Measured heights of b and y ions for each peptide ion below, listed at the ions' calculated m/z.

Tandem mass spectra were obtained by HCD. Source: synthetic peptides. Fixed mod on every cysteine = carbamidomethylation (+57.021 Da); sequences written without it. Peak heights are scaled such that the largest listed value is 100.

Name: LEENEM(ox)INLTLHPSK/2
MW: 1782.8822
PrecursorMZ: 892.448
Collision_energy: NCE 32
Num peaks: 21
147.11 12 y1+
234.14 13 y2+
243.13 32 b2+
331.20 100 y3+
372.18 3 b3+
468.26 26 y4+
486.22 3 b4+
581.34 10 y5+
615.26 11 b5+
682.39 20 y6+
762.30 3 b6+
771.39 6 y13++
795.47 13 y7+
835.91 3 y14++
909.52 39 y8+
1022.60 24 y9+
1169.63 14 y10+
1298.68 7 y11+
1412.72 3 y12+
1453.70 3 b12+
1541.76 3 y13+

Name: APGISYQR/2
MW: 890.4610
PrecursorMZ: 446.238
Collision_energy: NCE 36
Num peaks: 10
169.10 10 b2+
175.12 17 y1+
226.12 13 b3+
303.18 4 y2+
410.72 12 y7++
466.24 10 y3+
553.27 62 y4+
666.36 21 y5+
723.38 100 y6+
820.43 8 y7+

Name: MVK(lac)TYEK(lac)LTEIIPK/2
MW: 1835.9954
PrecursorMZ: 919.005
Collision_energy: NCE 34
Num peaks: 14
147.11 27 y1+
231.12 7 b2+
244.17 100 y2+
357.25 18 y3+
431.23 31 b3+
470.33 7 y4+
532.28 8 b4+
599.38 4 y5+
700.42 8 y6+
813.51 7 y7+
824.39 3 b6+
1013.62 8 y8+
1305.73 6 y10+
1406.78 8 y11+

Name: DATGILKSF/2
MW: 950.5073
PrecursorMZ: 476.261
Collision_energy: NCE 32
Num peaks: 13
166.09 100 y1+
187.07 60 b2+
253.12 25 y2+
288.12 13 b3+
304.19 3 y5++
345.14 14 b4+
381.21 54 y3+
383.23 3 y7++
458.22 8 b5+
494.30 50 y4+
607.38 14 y5+
664.40 45 y6+
765.45 16 y7+

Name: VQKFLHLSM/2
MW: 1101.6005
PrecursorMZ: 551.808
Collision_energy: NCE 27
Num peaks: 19
150.06 14 y1+
228.13 58 b2+
237.09 43 y2+
350.17 9 y3+
356.23 3 b3+
377.22 16 b6++
433.77 26 b7++
438.24 14 y7++
477.28 24 b8++
487.23 26 y4+
502.27 24 y8++
503.30 8 b4+
600.32 12 y5+
616.38 10 b5+
747.39 26 y6+
753.44 21 b6+
866.52 19 b7+
875.48 100 y7+
1003.54 9 y8+

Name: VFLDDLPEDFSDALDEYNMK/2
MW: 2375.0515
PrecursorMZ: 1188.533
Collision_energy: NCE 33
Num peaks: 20
147.11 11 y1+
247.14 95 b2+
278.15 20 y2+
360.23 19 b3+
392.20 31 y3+
475.26 17 b4+
555.26 35 y4+
590.28 30 b5+
684.30 45 y5+
703.37 6 b6+
799.33 41 y6+
837.35 12 y14++
912.41 19 y7+
983.45 46 y8+
1098.48 21 y9+
1185.51 33 y10+
1332.58 24 y11+
1447.60 14 y12+
1576.65 9 y13+
1673.70 100 y14+

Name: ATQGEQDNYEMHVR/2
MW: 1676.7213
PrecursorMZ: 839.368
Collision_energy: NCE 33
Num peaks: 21
173.09 10 b2+
175.12 36 y1+
274.19 21 y2+
301.15 6 b3+
358.17 10 b4+
411.25 39 y3+
487.21 6 b5+
542.29 47 y4+
596.26 4 y9++
671.33 38 y5+
689.30 6 y11++
753.33 5 y12++
803.85 2 y13++
834.39 36 y6+
948.44 59 y7+
1063.46 68 y8+
1191.52 70 y9+
1320.56 24 y10+
1377.59 100 y11+
1404.55 3 b12+
1505.64 8 y12+

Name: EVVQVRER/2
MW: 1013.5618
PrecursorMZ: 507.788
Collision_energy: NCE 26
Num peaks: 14
175.12 79 y1+
229.12 38 b2+
304.16 8 y2+
328.19 13 b3+
344.20 13 y5++
393.73 44 y6++
443.27 100 y7++
456.25 8 b4+
460.26 5 y3+
559.33 5 y4+
687.39 18 y5+
711.41 5 b6+
786.46 15 y6+
840.46 69 b7+

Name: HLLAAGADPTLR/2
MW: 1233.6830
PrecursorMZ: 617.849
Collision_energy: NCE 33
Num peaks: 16
175.12 16 y1+
251.15 80 b2+
288.20 2 y2+
364.23 14 b3+
435.27 9 b4+
486.30 100 y4+
506.31 4 b5+
563.33 3 b6+
601.33 2 y5+
672.37 2 y6+
729.39 18 y7+
749.39 11 b8+
800.43 21 y8+
871.46 43 y9+
984.55 89 y10+
1097.63 20 y11+

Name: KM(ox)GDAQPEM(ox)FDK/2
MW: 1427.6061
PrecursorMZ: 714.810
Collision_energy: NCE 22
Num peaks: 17
147.11 38 y1+
262.14 8 y2+
276.14 23 b2+
409.21 15 y3+
448.19 46 b4+
556.24 23 y4+
641.76 15 b11++
647.28 69 b6+
650.76 100 y11++
782.34 100 y6+
873.38 15 b8+
910.40 15 y7+
981.43 38 y8+
1153.48 31 y10+
1167.48 8 b10+
1282.51 31 b11+
1300.52 38 y11+

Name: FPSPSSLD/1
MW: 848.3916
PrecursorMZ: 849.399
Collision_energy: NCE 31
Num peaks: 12
245.13 17 b2+
247.13 3 y2+
332.16 14 b3+
334.16 4 y3+
421.19 3 y4+
429.21 6 b4+
516.25 7 b5+
518.25 100 y5+
603.28 8 b6+
605.28 14 y6+
702.33 24 y7+
716.36 8 b7+

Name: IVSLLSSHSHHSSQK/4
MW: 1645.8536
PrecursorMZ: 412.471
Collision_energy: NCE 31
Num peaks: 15
147.11 31 y1+
213.16 24 b2+
275.17 13 y2+
362.20 12 y3+
449.24 17 y4+
474.23 24 y8++
517.74 18 y9++
561.26 87 y10++
586.29 23 y5+
617.80 100 y11++
674.34 15 y12++
717.86 17 y13++
723.35 17 y6+
810.39 39 y7+
1121.51 8 y10+

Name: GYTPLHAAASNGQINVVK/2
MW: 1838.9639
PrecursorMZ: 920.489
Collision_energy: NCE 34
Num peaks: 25
147.11 53 y1+
221.09 43 b2+
246.18 56 y2+
322.14 44 b3+
345.25 27 y3+
459.29 58 y4+
532.28 22 b5+
572.38 28 y5+
634.80 16 b13++
654.85 61 y13++
669.34 41 b6+
691.35 17 b14++
740.37 55 b7+
759.92 59 y15++
811.41 41 b8+
882.45 26 b9+
958.53 39 y9+
1029.57 45 y10+
1100.61 93 y11+
1140.54 17 b12+
1171.64 100 y12+
1268.60 62 b13+
1308.70 63 y13+
1495.73 29 b15+
1518.84 21 y15+